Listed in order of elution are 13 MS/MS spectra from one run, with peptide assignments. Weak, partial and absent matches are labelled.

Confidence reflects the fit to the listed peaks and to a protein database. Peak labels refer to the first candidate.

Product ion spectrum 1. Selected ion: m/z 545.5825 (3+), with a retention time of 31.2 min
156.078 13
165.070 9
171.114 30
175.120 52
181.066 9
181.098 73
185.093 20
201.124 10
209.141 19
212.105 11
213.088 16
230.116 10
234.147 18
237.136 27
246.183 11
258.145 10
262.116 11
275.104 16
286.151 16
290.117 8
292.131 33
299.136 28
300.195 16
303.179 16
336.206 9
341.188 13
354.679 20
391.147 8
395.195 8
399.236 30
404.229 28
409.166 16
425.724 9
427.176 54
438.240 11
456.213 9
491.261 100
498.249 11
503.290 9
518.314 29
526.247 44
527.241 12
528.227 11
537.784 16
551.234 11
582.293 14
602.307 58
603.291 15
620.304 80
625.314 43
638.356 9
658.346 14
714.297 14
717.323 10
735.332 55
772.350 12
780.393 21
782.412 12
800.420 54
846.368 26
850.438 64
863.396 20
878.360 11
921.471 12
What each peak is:
175.120  y_1+
303.179  y_2+
404.229  y_3+
491.261  y_4+
620.304  y_5+
735.332  y_6+
863.396  y_7+
290.117  b_2+
427.176  b_3+
526.247  b_4+
625.314  b_5+
772.350  b_6+
286.151  y_2-NH3+
717.323  y_6-H2O+
846.368  y_7-NH3+
409.166  b_3-H2O+
498.249  a_4+
336.206  internal-HVV
Ranked matches: {"SW[+15.9949]HVVM[+15.9949]QDESTQR": "60%", "SWH[+15.9949]VVM[+15.9949]QDESTQR": "10%"}

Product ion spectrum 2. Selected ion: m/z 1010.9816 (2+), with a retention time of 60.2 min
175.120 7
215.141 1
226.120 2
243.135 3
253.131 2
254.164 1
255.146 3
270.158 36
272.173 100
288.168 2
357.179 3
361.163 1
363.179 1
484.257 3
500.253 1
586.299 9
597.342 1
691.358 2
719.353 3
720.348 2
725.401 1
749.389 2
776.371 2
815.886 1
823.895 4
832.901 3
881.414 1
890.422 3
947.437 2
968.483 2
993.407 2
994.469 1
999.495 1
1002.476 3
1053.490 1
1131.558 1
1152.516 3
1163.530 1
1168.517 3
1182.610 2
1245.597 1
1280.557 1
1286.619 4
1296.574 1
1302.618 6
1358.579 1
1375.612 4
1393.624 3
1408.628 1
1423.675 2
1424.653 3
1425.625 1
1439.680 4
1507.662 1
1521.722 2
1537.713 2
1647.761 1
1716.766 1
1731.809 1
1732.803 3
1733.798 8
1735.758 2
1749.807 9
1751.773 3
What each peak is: none made
Ranked matches: no reliable match

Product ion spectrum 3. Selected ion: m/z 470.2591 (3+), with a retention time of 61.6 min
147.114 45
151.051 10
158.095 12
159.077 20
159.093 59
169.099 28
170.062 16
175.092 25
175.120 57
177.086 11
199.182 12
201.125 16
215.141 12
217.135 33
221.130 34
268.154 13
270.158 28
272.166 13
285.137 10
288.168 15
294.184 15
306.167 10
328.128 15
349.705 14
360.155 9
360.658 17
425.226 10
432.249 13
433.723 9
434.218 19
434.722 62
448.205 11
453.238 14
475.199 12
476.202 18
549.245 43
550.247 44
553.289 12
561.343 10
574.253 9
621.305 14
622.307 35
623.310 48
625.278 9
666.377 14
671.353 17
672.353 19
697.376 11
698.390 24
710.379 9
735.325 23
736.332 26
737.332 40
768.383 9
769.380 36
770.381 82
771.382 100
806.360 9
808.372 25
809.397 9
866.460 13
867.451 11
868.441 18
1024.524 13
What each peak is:
175.120  y_1+
288.168  y_2+
425.226  y_3+
553.289  y_4+
666.377  y_5+
866.460  y_7+
433.723  y_7++
1024.524  y_9+
159.077  b_2+
272.166  b_3+
158.095  y_1-NH3+
270.158  y_2-H2O+
Ranked matches: {"SAILSAAELQHP[+15.9949]R": "40%"}

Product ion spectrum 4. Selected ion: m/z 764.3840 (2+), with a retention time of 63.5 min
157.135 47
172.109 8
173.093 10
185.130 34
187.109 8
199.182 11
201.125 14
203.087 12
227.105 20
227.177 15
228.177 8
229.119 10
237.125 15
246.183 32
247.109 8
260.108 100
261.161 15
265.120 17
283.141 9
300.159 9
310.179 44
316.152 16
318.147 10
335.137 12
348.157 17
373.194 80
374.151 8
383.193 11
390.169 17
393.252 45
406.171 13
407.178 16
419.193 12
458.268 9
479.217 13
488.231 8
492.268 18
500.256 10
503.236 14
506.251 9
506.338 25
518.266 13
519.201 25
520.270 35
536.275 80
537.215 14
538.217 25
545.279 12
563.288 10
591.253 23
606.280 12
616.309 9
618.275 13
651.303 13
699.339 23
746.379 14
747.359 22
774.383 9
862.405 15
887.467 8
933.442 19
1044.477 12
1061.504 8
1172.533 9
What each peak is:
310.179  y_2+
536.275  y_4+
699.339  y_5+
862.405  y_6+
933.442  y_7+
1061.504  y_8+
185.130  b_2+
518.266  y_4-H2O+
1044.477  y_8-NH3+
1172.533  y_9-NH3+
157.135  a_2+
283.141  internal-AT[-18.0106]Q
390.169  internal-YPE
Ranked matches: {"ALAT[-18.0106]QQAYYPEYK": "90%"}
Precursor mass error: +8.4 ppm
Order not shown by the fragments: A1-L2, A3-Q5, P10-E11, Y12-K13

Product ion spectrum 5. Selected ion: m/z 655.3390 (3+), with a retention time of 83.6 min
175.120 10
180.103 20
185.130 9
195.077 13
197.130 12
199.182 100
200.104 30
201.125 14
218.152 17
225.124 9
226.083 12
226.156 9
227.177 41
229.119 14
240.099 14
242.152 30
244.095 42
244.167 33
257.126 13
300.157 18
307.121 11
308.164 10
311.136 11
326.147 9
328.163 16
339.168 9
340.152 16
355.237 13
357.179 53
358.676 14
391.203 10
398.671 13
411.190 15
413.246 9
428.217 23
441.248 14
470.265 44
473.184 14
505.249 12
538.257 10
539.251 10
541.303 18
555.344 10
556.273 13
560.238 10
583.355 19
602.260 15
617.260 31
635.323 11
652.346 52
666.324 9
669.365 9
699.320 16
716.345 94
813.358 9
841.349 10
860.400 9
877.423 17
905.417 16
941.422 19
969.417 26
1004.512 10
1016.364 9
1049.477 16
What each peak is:
244.167  y_2+
391.203  y_3+
505.249  y_4+
716.345  y_6+
358.676  y_6++
813.358  y_7+
941.422  y_8+
227.177  b_2+
355.237  b_3+
470.265  b_4+
583.355  b_5+
226.156  y_2-H2O+
441.248  y_4-CH4SO+
602.260  y_5-NH3+
652.346  y_6-CH4SO+
699.320  y_6-NH3+
398.671  y_7-NH3++
877.423  y_8-CH4SO+
199.182  a_2+
300.157  internal-DIA
326.147  internal-PNN
328.163  internal-AQQ
339.168  internal-LQN[-17.0265]
357.179  internal-LQD
428.217  internal-QDIA
473.184  internal-PNNM[+15.9949]
Ranked matches: {"ILQDIAQQLQN[-17.0265]PNNM[+15.9949]PK": "45%", "ILQDIAQQLQ[-17.0265]NPNNM[+15.9949]PK": "15%", "ILQDIAQ[-17.0265]QLQNPNNM[+15.9949]PK": "5%", "ILQDIAQQ[-17.0265]LQNPNNM[+15.9949]PK": "5%"}

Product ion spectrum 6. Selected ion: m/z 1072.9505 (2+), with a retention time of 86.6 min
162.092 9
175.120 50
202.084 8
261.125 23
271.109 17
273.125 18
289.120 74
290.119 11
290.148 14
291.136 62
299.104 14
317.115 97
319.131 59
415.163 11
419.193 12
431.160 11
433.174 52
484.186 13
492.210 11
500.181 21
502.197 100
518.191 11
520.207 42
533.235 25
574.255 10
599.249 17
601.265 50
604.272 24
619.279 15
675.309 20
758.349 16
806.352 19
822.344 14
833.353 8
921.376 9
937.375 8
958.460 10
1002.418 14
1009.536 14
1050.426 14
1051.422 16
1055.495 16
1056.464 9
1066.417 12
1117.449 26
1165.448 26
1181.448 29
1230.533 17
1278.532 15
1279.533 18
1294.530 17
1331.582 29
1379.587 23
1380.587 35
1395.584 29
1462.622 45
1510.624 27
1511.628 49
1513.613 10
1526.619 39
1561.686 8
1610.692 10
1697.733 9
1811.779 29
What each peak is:
175.120  y_1+
290.148  y_2+
419.193  y_3+
533.235  y_4+
604.272  y_5+
675.309  y_6+
822.344  y_7+
937.375  y_8+
1066.417  y_9+
1181.448  y_10+
1294.530  y_11+
1395.584  y_12+
1526.619  y_13+
319.131  b_2+
433.174  b_3+
520.207  b_4+
619.279  b_5+
758.349  y_7-CH4SO+
1002.418  y_9-CH4SO+
1117.449  y_10-CH4SO+
1230.533  y_11-CH4SO+
1331.582  y_12-CH4SO+
1462.622  y_13-CH4SO+
1561.686  y_14-CH4SO+
415.163  b_3-H2O+
502.197  b_4-H2O+
601.265  b_5-H2O+
833.353  b_7-H2O+
291.136  a_2+
492.210  a_4+
202.084  internal-NS
290.119  internal-M[+15.9949]AA
Ranked matches: {"[+26.0157]-EYNSVMTLDEDM[+15.9949]AANEDR": "90%"}
Precursor mass error: +8.9 ppm
Order not shown by the fragments: E1-Y2

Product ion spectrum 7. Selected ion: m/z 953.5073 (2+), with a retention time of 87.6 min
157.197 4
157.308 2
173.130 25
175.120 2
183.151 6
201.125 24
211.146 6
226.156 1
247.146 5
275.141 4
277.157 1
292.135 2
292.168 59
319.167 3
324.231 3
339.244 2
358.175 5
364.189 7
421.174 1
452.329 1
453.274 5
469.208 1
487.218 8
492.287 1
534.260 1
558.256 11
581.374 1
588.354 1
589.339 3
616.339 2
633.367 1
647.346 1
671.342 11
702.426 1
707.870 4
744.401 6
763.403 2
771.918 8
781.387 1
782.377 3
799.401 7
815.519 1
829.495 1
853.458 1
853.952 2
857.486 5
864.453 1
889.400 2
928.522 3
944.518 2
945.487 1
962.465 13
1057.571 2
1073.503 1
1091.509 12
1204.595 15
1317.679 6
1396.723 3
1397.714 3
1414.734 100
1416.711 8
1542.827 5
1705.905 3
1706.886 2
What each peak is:
358.175  y_4+
487.218  y_5+
558.256  y_6+
671.342  y_7+
799.401  y_8+
962.465  y_9+
1091.509  y_10+
1204.595  y_11+
1317.679  y_12+
1414.734  y_13+
707.870  y_13++
1542.827  y_14+
771.918  y_14++
1705.905  y_15+
853.458  y_15++
201.125  b_2+
364.189  b_3+
492.287  b_4+
589.339  b_5+
702.426  b_6+
469.208  y_5-H2O+
781.387  y_8-H2O+
782.377  y_8-NH3+
1073.503  y_10-H2O+
1396.723  y_13-H2O+
1397.714  y_13-NH3+
763.403  y_14-NH3++
173.130  a_2+
183.151  internal-PI-CO
211.146  internal-PI
226.156  internal-KP
277.157  internal-IY
292.168  internal-YK
324.231  internal-PIL
339.244  internal-KPI
421.174  internal-EYQ
452.329  internal-KPIL
453.274  internal-PILE
534.260  internal-LEYQ
616.339  internal-PILEY
744.401  internal-PILEYQ
Ranked matches: {"SIYKPILEYQLAED[-18.0106]GGK": "85%"}
Precursor mass error: +6.1 ppm
Order not shown by the fragments: S1-I2, D14-K17

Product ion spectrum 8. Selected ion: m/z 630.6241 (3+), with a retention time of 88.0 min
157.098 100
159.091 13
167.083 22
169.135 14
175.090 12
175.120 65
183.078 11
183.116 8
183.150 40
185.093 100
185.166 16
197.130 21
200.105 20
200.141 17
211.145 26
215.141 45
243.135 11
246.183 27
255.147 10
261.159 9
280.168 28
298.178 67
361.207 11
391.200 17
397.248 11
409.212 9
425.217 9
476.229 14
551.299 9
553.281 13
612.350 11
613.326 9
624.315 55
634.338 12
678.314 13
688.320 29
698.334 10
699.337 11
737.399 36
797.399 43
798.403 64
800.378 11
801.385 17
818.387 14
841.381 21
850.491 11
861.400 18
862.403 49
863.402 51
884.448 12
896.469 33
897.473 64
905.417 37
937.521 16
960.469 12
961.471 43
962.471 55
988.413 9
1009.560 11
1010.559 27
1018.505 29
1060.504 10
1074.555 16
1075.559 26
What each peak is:
246.183  y_2+
361.207  y_3+
476.229  y_4+
678.314  y_5+
841.381  y_6+
988.413  y_7+
688.320  b_6+
884.448  b_8-H2O+
159.091  imm W
Ranked matches: {"KITDDDLTM[+15.9949]YW[+15.9949]DDVK": "40%"}

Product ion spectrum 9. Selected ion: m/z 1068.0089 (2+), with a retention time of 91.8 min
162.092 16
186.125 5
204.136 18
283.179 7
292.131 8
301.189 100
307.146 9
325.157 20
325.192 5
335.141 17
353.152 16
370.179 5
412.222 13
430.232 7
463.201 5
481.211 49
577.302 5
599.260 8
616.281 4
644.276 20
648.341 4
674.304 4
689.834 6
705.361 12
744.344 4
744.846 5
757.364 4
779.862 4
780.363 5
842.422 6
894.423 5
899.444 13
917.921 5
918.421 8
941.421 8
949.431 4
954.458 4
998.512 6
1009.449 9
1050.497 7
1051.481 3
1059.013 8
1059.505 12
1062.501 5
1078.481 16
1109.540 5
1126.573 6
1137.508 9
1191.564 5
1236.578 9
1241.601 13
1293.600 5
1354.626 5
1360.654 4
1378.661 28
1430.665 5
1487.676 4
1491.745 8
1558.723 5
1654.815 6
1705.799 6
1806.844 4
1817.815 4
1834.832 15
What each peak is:
204.136  y_2+
301.189  y_3+
430.232  y_4+
577.302  y_5+
648.341  y_6+
705.361  y_7+
842.422  y_8+
899.444  y_9+
998.512  y_10+
1126.573  y_11+
1241.601  y_12+
1378.661  y_13+
689.834  y_13++
1491.745  y_14+
1654.815  y_15+
353.152  b_2+
481.211  b_3+
644.276  b_4+
757.364  b_5+
894.423  b_6+
1009.449  b_7+
1137.508  b_8+
1236.578  b_9+
1293.600  b_10+
1430.665  b_11+
1487.676  b_12+
744.344  b_12++
1558.723  b_13+
779.862  b_13++
1705.799  b_14+
1834.832  b_15+
917.921  b_15++
186.125  y_2-H2O+
283.179  y_3-H2O+
412.222  y_4-H2O+
1109.540  y_11-NH3+
1360.654  y_13-H2O+
335.141  b_2-H2O+
463.201  b_3-H2O+
1817.815  b_15-NH3+
162.092  a_1+
325.157  a_2+
616.281  a_4+
1806.844  a_15+
1059.013  precursor-H2O++
1059.505  precursor-NH3++
292.131  internal-YQ
744.846  b_12++ 13C
780.363  b_13++ 13C
918.421  b_15++ 13C
Ranked matches: {"[+42.0106]-FYQYIHDQVGHGAFEPGK": "85%"}
Precursor mass error: +5.8 ppm
Source protein: Egg-specific protein (693022, Q17219)
Order not shown by the fragments: F1-Y2, G17-K18

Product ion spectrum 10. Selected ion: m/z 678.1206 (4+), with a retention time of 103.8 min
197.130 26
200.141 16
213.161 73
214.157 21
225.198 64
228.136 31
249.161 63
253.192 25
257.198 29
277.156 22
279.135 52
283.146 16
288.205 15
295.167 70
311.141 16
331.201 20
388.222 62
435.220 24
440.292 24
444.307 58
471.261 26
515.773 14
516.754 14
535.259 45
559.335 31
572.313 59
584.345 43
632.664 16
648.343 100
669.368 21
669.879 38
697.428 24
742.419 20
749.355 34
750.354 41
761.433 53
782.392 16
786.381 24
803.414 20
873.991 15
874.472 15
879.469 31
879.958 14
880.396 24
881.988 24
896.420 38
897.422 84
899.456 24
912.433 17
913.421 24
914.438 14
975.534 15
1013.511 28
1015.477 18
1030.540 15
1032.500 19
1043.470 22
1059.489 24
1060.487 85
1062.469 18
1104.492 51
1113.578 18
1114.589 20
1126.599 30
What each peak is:
331.201  y_3+
388.222  y_4+
535.259  y_5+
648.343  y_6+
761.433  y_7+
257.198  b_2+
881.988  b_17++
471.261  y_5-CH4SO+
584.345  y_6-CH4SO+
697.428  y_7-CH4SO+
Ranked matches: {"KKPVALLM[+15.9949]HGLLGSADDWLLM[+15.9949]GPSK": "25%", "KKPVALLMHGLLGSADDW[+15.9949]LLM[+15.9949]GPSK": "5%"}

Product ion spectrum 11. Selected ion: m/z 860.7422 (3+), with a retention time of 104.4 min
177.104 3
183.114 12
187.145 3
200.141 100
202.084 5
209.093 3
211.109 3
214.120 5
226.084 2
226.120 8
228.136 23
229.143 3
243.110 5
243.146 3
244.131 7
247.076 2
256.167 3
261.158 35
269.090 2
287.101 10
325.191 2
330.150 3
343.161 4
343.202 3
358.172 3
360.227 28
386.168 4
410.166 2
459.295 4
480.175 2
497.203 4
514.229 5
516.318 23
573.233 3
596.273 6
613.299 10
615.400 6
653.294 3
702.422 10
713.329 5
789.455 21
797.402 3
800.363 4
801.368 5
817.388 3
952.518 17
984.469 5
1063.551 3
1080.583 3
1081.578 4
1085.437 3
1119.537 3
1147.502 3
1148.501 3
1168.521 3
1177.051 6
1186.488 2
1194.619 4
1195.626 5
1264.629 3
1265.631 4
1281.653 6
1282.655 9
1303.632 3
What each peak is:
261.158  y_2+
360.227  y_3+
459.295  y_4+
516.318  y_5+
702.422  y_7+
789.455  y_8+
952.518  y_9+
1080.583  y_10+
1194.619  y_11+
1281.653  y_12+
984.469  y_18++
1119.537  y_21++
1177.051  y_22++
228.136  b_2+
343.161  b_3+
514.229  b_5+
613.299  b_6+
817.388  b_8+
1085.437  b_10+
1186.488  b_11+
243.146  y_2-H2O+
244.131  y_2-NH3+
343.202  y_3-NH3+
1063.551  y_10-NH3+
1264.629  y_12-NH3+
211.109  b_2-NH3+
497.203  b_5-NH3+
596.273  b_6-NH3+
653.294  b_7-NH3+
800.363  b_8-NH3+
200.141  a_2+
202.084  internal-SN
214.120  internal-NV
243.110  internal-NQ
256.167  internal-VGV
287.101  internal-DGN
386.168  internal-DGNV
1081.578  y_10+ 13C
1195.626  y_11+ 13C
1265.631  y_12-NH3+ 13C
1282.655  y_12+ 13C
Ranked matches: {"NIDGNVGFMDTLSNQYSSVGVVNK, carrying a sodium ion in place of a proton (+21.982 Da) at an undetermined site": "90%"}

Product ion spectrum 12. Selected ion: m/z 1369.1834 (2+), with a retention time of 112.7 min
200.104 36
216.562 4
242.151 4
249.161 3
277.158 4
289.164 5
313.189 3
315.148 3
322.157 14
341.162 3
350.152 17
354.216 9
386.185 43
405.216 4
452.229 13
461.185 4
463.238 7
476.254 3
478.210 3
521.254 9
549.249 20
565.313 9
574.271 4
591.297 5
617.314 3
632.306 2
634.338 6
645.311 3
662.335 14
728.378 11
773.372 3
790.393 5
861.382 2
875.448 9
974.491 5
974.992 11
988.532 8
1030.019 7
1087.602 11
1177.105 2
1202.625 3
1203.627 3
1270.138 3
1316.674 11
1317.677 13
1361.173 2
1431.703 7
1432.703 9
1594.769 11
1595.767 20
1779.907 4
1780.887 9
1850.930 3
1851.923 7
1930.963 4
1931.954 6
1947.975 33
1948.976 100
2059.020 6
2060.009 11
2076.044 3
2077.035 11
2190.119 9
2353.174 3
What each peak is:
289.164  y_2+
452.229  y_3+
565.313  y_4+
728.378  y_5+
875.448  y_6+
988.532  y_7+
1087.602  y_8+
1202.625  y_9+
1316.674  y_10+
1431.703  y_11+
1594.769  y_12+
1850.930  y_14+
1947.975  y_15+
974.491  y_15++
2076.044  y_16+
200.104  b_2+
386.185  b_3+
549.249  b_4+
662.335  b_5+
790.393  b_6+
1930.963  y_15-NH3+
2059.020  y_16-NH3+
645.311  b_5-NH3+
773.372  b_6-NH3+
521.254  a_4+
634.338  a_5+
242.151  internal-LQ
249.161  internal-YL-CO
277.158  internal-YL
315.148  internal-QW
322.157  internal-WY-CO
350.152  internal-WY
354.216  internal-PAK[+57.0215]
405.216  internal-YLQ
463.238  internal-WYL
478.210  internal-QWY
591.297  internal-QWYL
632.306  internal-PAK[+57.0215]YD
1203.627  y_9+ 13C
1317.677  y_10+ 13C
1432.703  y_11+ 13C
1595.767  y_12+ 13C
1931.954  y_15-NH3+ 13C
2060.009  y_16-NH3+ 13C
Ranked matches: {"AQWYLQPAK[+57.0215]YDNDVLFYIYNR": "75%"}

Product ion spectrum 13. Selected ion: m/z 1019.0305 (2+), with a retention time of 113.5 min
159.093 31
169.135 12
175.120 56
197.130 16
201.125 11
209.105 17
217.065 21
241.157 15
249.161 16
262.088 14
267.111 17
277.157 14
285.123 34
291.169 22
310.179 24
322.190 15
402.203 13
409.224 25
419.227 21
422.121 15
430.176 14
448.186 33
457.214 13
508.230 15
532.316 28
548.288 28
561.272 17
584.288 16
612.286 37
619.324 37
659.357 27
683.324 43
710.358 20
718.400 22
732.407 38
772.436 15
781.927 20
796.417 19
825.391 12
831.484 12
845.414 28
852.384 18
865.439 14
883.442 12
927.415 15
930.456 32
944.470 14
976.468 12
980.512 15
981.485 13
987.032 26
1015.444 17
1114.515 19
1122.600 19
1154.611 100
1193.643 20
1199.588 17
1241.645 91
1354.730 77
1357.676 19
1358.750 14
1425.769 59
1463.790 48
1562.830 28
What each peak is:
175.120  y_1+
944.470  y_7+
1154.611  y_9+
1241.645  y_10+
1354.730  y_11+
1425.769  y_12+
1562.830  y_13+
241.157  b_2+
612.286  b_5+
683.324  b_6+
883.442  b_8+
310.179  b_3-H2O+
457.214  b_4-H2O+
548.288  b_5-CH4SO+
619.324  b_6-CH4SO+
732.407  b_7-CH4SO+
865.439  b_8-H2O+
584.288  a_5+
987.032  precursor-CH4SO++
201.125  internal-LS
209.105  internal-HA
322.190  internal-HAL
409.224  internal-HALS
508.230  internal-VYMN
Ranked matches: {"[+27.9949]-IVSM[+15.9949]HALSPIVYMNYVR": "85%"}
Precursor mass error: +11.8 ppm
Source protein: Egg-specific protein (693022, Q17219)
Order not shown by the fragments: I1-V2, S3-M4, P9-I10, V11-V16

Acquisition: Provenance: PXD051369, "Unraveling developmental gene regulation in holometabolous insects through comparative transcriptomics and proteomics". This one is from Bombyx mori. Sample conditions: material: whole animal; time: egg, freshly laid (white); stage: egg. Proteolysis was carried out with trypsin. The instrument in this experiment was Orbitrap Exploris 480; ions were fragmented by HCD.